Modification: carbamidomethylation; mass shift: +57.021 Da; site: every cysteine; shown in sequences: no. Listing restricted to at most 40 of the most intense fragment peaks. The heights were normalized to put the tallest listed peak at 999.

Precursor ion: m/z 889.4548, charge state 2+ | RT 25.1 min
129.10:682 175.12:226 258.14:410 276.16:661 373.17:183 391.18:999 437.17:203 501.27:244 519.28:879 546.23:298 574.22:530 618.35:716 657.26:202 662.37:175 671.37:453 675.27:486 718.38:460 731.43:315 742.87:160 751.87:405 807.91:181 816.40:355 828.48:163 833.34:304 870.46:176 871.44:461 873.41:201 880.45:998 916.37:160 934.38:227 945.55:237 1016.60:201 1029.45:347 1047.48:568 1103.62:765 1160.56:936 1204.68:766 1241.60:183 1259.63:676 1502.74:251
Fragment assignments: {"276.16": "y2+", "391.18": "y3+", "519.28": "y4+", "618.35": "y5+", "731.43": "y6+", "945.55": "y8+", "1016.60": "y9+", "1103.62": "y10+", "1204.68": "y11+", "671.37": "y12++", "807.91": "y15++", "437.17": "b4+", "574.22": "b5+", "675.27": "b6+", "833.34": "b8+", "934.38": "b9+", "1047.48": "b10+", "1160.56": "b11+", "1259.63": "b12+", "1502.74": "b14+", "751.87": "b14++", "816.40": "b15++", "129.10": "y1-H2O+", "258.14": "y2-H2O+", "373.17": "y3-H2O+", "501.27": "y4-H2O+", "662.37": "y12-H2O++", "657.26": "b6-H2O+", "916.37": "b9-H2O+", "1029.45": "b10-H2O+", "1241.60": "b12-H2O+", "742.87": "b14-H2O++", "546.23": "a5+", "880.45": "p-H2O++"}
Proposed sequence: YGTDHTSATLIVKDEK
Est. probability: 99%
Modifications: none
Chemical formula: C77H124N20O28
Calculated mass: 1776.8894 Da
Mass error: +3.2 ppm
Cleavages seen: 13 of 15
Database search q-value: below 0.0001
Protein match: Titin (Ttn, A2ASS6)
Measured neutral mass: 1776.895 Da
Residues whose order the peaks leave open: G2-D4

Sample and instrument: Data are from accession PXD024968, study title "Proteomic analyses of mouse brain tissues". The sample derives from Mus musculus. The peptides result from digestion with trypsin. Instrument: Q Exactive HF (fragmentation by HCD).